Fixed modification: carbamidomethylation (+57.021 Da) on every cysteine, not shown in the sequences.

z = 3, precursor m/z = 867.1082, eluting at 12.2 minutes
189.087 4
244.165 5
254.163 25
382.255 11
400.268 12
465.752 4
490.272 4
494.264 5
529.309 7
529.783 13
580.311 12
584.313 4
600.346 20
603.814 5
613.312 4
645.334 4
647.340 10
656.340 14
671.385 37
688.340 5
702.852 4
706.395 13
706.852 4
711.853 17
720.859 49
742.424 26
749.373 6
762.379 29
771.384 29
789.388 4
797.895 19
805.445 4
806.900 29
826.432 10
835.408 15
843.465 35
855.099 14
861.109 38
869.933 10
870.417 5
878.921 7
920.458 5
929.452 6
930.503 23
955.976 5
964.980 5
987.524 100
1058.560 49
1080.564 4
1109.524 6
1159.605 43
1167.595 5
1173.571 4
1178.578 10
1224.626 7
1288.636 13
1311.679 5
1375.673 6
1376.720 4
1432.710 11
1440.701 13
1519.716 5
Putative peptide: RPKPGPATSSTSGSETAGSTAAAERPK
Estimated probability: 0.99
Calculated mass: 2598.2998 Da
Precursor mass error: +1.2 ppm
Measured neutral mass: 2598.303 Da
Ions assigned:
189.087 4 int TS
244.165 5 y2
254.163 25 b2
382.255 11 b3
400.268 12 y3
465.752 4 y9^2
490.272 4 b10^2
494.264 5 y10^2
529.309 7 y4
529.783 13 y11^2
580.311 12 y12^2
584.313 4 b12^2
600.346 20 y5
603.814 5 b13-H2O^2
613.312 4 ?
645.334 4 ?
647.340 10 b14-H2O^2
656.340 14 b14^2
671.385 37 y6
688.340 5 y14^2
702.852 4 ?
706.395 13 ?
706.852 4 ?
711.853 17 b15-H2O^2
720.859 49 b15^2
742.424 26 y7
749.373 6 ?
762.379 29 b16-H2O^2
771.384 29 b16^2
789.388 4 ?
797.895 19 b17-H2O^2
805.445 4 ?
806.900 29 b17^2
826.432 10 y8-NH3
835.408 15 b18^2
843.465 35 y8
855.099 14 ?
861.109 38 p-H2O^3
869.933 10 b19-H2O^2
870.417 5 b19-NH3^2
878.921 7 b19^2
920.458 5 b20-H2O^2
929.452 6 b20^2
930.503 23 y9
955.976 5 b21-H2O^2
964.980 5 b21^2
987.524 100 y10
1058.560 49 y11
1080.564 4 b11
1109.524 6 y24^2
1159.605 43 y12
1167.595 5 b12
1173.571 4 y25^2
1178.578 10 b25^2
1224.626 7 b13
1288.636 13 y13
1311.679 5 b14
1375.673 6 y14
1376.720 4 ?
1432.710 11 y15
1440.701 13 b15
1519.716 5 y16

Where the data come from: The biological material was derived from Frankia alni ACN14a. The sample: strain: ACN14a. Cleavage enzyme: trypsin. Acquired on Q Exactive.